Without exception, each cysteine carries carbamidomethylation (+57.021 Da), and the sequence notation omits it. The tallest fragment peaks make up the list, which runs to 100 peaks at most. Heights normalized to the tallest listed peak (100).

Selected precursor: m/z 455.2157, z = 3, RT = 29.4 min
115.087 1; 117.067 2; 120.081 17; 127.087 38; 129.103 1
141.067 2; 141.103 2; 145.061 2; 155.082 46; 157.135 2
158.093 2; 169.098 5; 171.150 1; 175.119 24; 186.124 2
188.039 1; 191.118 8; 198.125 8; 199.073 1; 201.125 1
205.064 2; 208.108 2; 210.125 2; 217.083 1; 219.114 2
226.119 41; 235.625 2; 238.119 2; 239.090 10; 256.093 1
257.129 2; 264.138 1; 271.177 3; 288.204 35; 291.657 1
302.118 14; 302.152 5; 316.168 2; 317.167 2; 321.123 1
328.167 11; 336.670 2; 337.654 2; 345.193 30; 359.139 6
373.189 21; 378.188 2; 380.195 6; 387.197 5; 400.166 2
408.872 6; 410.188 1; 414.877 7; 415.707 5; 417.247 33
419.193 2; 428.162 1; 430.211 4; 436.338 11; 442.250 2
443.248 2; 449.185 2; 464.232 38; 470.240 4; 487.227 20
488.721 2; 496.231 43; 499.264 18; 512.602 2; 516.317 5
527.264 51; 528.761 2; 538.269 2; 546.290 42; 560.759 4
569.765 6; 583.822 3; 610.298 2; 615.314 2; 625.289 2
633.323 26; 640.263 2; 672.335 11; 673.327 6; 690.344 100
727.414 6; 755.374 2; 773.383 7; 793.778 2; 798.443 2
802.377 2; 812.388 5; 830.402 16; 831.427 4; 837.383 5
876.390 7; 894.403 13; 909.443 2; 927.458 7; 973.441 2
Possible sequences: {"GPAFPGM(ox)GSEELR": "99%"}
Elemental formula: C58H90N16O20S; Matched intensity: 83%; Backbone bonds with an ion: 11 of 12; Protein match: Baculoviral IAP repeat-containing protein 7 (BIRC7, Q96CA5); Protein's organism: Homo sapiens; Measured neutral mass: 1362.625 Da; Stretches of unproven order: G1-P2
Peak labels: 117.067 int. GS-CO, 120.081 immonium F, 127.087 a(2)+, 141.103 int. PA-CO, 145.061 int. GS, 155.082 b(2)+, 158.093 y(1)-NH3+, 169.098 int. PA, 175.119 y(1)+, 191.118 int. AF-CO, 198.125 a(3)+, 199.073 int. SE-H2O, 205.064 int. GM(ox), 208.108 b(3)-H2O+, 217.083 int. SE, 219.114 int. AF, 226.119 b(3)+, 271.177 y(2)-NH3+, 288.204 y(2)+, 302.118 int. PGM(ox), 302.152 int. FPG, 316.168 int. PAF, 317.167 y(5)++, 336.670 y(6)-H2O++, 345.193 a(4)+, 359.139 int. PGM(ox)G, 373.189 b(4)+, 387.197 y(7)-CH4SO++, 410.188 y(7)-H2O++, 417.247 y(3)+, 419.193 y(7)++, 442.250 a(5)+, 449.185 int. FPGM(ox), 464.232 y(9)-CH4SO++, 470.240 b(5)+, 487.227 y(9)-H2O++, 496.231 y(9)++, 527.264 b(6)+, 546.290 y(4)+, 560.759 y(10)-H2O++, 569.765 y(10)++, 610.298 b(7)-CH4SO+, 615.314 y(5)-H2O+, 633.323 y(5)+, 672.335 y(6)-H2O+, 690.344 y(6)+, 773.383 y(7)-CH4SO+, 830.402 y(8)-CH4SO+, 837.383 y(7)+, 876.390 y(8)-H2O+, 894.403 y(8)+, 927.458 y(9)-CH4SO+, 973.441 y(9)-H2O+

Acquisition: The sample was taken from Homo sapiens. The protease used was trypsin. Peptide fragmentation: HCD.